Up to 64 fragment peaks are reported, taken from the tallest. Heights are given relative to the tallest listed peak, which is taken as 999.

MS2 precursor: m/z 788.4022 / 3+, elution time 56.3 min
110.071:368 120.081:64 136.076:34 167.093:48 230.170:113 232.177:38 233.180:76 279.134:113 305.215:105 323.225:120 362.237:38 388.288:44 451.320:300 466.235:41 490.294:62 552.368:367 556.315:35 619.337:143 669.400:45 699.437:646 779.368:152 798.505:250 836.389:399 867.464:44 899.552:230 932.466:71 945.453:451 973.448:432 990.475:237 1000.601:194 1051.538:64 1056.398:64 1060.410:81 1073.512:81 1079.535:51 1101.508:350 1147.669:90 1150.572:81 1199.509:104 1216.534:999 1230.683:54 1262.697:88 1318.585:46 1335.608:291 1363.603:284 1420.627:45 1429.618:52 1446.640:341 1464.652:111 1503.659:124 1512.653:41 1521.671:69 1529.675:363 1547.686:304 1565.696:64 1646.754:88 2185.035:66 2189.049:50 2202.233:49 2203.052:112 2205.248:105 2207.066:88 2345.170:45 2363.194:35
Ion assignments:
y1: 451.320
y2: 552.368
y3: 699.437
y4: 798.505
y5: 899.552
y6: 1000.601
y7: 1147.669
y8: 1262.697
b1: 362.237
b2: 490.294
b3: 619.337
b4: 779.368
b5: 836.389
b6: 973.448
b7: 1101.508
b8: 1216.534
b9: 1363.603
b10: 1464.652
b11: 1565.696
b8-NH3: 1199.509
b10-H2O: 1446.640
b11-H2O: 1547.686
b12-H2O: 1646.754
a6: 945.453
a7: 1073.512
a9: 1335.608
parent: 2363.194
imm(H): 110.071
imm(F): 120.081
tag ion: 305.215
Peptide: (tmtpro)-GQEC(cam)GHQDFTTVFTK(tmtpro), probability 0.99
Calculated monoisotopic mass: 2362.1873 Da
Precursor mass error: -1.1 ppm
Explained intensity: 73%
Backbone bonds with an ion: 14 of 14
Taxon: Rattus norvegicus
Neutral mass: 2362.185 Da
Stretches of unproven order: none

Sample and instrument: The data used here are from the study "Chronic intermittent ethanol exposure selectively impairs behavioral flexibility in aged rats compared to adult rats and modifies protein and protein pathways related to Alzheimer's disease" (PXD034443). Taxonomy: Rattus norvegicus. Recorded for this sample: material: hippocampus; time: aged (70 weeks old at start); tmt mix: ethanol gavage and water gavage rats; fraction: 3. Proteins were cut into peptides with trypsin. What were the spectra measured on? Q Exactive HF.